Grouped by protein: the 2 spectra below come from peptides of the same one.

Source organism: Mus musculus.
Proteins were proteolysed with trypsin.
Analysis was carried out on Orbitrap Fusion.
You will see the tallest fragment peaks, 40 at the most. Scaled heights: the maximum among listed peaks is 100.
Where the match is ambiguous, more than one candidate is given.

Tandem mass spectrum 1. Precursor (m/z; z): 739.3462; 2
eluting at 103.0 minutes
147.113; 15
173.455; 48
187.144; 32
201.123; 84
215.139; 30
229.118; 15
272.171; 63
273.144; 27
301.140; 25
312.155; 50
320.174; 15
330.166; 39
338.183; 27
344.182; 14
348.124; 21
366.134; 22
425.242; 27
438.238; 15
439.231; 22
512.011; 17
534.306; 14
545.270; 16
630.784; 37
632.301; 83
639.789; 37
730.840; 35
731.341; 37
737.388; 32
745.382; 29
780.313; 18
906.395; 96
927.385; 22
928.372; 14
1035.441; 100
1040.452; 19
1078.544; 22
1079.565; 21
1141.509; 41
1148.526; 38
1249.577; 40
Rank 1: DITLEC[+58.0055]ISSGEPR - 99%
Ion assignments:
m/z 272.171: y2
m/z 545.270: y5
m/z 632.301: y6
m/z 745.382: y7
m/z 906.395: y8
m/z 1035.441: y9
m/z 1148.526: y10
m/z 1249.577: y11
m/z 229.118: b2
m/z 330.166: b3
m/z 312.155: b3-18
m/z 425.242: b4-18
m/z 201.123: a2
m/z 730.840: precursor-17^2
m/z 187.144: internal IT-28
m/z 215.139: internal IT
m/z 344.182: internal TLE
m/z 731.341: precursor-17^2 M+1

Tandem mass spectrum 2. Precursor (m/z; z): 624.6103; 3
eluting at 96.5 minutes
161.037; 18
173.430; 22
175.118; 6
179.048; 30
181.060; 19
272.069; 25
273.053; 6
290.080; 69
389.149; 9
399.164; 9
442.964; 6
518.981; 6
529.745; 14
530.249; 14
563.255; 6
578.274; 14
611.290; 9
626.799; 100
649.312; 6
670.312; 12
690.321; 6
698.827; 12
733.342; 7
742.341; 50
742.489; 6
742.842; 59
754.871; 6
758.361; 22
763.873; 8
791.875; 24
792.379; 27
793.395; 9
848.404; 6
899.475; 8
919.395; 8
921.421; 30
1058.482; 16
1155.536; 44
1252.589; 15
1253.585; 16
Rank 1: C[+58.0055]QVSGSPPHYFYWSR - 99%
Ion assignments:
m/z 175.118: y1
m/z 611.290: y4
m/z 758.361: y5
m/z 921.421: y6
m/z 1058.482: y7
m/z 529.745: y7^2
m/z 1155.536: y8
m/z 578.274: y8^2
m/z 1252.589: y9
m/z 626.799: y9^2
m/z 670.312: y10^2
m/z 698.827: y11^2
m/z 742.341: y12^2
m/z 791.875: y13^2
m/z 290.080: b2
m/z 389.149: b3
m/z 733.342: y12-18^2
m/z 272.069: b2-18
m/z 273.053: b2-17
m/z 530.249: y7^2 M+1
m/z 742.842: y12^2 M+1
m/z 792.379: y13^2 M+1
m/z 1253.585: y9 M+1

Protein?
Basement membrane-specific heparan sulfate proteoglycan core protein (Hspg2, Q05793).